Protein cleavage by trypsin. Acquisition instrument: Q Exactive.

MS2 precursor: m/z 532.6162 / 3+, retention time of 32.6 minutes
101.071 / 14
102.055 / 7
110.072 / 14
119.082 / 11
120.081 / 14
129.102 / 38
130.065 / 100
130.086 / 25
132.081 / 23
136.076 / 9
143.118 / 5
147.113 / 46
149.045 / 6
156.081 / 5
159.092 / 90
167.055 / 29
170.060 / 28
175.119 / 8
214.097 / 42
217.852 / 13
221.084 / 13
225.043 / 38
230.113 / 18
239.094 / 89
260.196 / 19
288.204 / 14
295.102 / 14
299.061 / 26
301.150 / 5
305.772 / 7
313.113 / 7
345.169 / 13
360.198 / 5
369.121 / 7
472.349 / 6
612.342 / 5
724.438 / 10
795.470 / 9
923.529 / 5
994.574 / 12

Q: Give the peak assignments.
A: immonium Q 101.071 | immonium H 110.072 | y1-H2O 129.102 | y1-NH3 130.086 | y1 147.113 | immonium W 159.092 | y2 260.196 | internal-TQA 301.150 | a2 345.169 | y4 472.349 | y11²⁺ 612.342 | y6 724.438 | y7 795.470 | y8 923.529 | y9 994.574

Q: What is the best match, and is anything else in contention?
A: WWTQAQAHDLVIK
Est. probability: 99%
Competing matches: none